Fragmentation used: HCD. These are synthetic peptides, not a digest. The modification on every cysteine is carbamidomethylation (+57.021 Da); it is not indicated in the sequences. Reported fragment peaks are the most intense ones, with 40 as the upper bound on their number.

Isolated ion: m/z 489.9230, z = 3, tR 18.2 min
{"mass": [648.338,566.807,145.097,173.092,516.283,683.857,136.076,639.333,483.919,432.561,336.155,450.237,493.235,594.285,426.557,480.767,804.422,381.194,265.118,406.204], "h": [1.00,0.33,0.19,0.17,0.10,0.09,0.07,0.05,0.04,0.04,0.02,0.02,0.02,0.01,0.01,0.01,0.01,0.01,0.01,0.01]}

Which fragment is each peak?
406.204 y4, 493.235 y5, 594.285 y6, 804.422 y8, 480.767 y9^2+, 516.283 y10^2+, 566.807 y11^2+, 648.338 y12^2+, 432.561 y12^3+, 683.857 y13^2+, 173.092 b2, 336.155 b3, 639.333 y12-18^2+, 145.097 a2, 483.919 precursor-18^3+, 265.118 int. YT, 136.076 immonium Y

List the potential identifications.
TAYTARPITSSSGR
Certainty: 99%